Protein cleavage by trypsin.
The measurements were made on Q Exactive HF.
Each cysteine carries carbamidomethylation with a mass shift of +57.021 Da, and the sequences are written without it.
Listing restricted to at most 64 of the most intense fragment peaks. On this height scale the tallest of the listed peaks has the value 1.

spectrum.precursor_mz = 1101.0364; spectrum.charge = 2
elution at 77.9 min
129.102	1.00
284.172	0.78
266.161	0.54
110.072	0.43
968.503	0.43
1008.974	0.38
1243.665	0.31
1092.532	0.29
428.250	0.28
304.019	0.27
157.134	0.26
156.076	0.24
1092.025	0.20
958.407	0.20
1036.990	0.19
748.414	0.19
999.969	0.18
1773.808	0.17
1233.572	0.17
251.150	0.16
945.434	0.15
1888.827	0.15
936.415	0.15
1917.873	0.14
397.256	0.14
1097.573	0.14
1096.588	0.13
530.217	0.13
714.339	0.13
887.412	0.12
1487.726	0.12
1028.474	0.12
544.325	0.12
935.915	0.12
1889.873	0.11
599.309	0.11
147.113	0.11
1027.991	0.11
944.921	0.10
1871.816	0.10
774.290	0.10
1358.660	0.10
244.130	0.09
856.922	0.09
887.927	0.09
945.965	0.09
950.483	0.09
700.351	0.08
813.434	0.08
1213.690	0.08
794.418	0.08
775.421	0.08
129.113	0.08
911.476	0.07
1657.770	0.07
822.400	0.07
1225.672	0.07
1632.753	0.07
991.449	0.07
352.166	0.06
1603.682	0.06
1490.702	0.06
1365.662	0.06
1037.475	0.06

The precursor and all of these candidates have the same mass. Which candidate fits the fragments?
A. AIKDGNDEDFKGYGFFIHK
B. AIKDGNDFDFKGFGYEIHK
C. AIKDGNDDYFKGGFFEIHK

Best fit: A
Tally of matched b and y ions: 23 for A, 15 for B and 14 for C.

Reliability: 0.99
Fragment assignments: 110.072 [immonium H]; 129.102 [y1-H2O]; 147.113 [y1]; 157.134 [a2]; 244.130 [int. KD]; 251.150 [int. IH]; 266.161 [y2-H2O]; 284.172 [y2]; 352.166 [int. GFF]; 397.256 [y3]; 428.250 [b4]; 544.325 [y4]; 599.309 [b6]; 714.339 [b7]; 748.414 [y6]; 887.412 [y15^2]; 911.476 [y7]; 935.915 [y16-H2O^2]; 936.415 [y16-NH3^2]; 944.921 [y16^2]; 958.407 [b9]; 968.503 [y8]; 999.969 [y17-H2O^2]; 1008.974 [y17^2]; 1027.991 [b18^2]; 1092.025 [parent-H2O^2]; 1092.532 [parent-NH3^2]; 1096.588 [y9]; 1233.572 [b11]; 1243.665 [y10]; 1487.726 [y12]; 1657.770 [b15]; 1773.808 [y15]; 1871.816 [y16-NH3]; 1888.827 [y16]; 1917.873 [b17]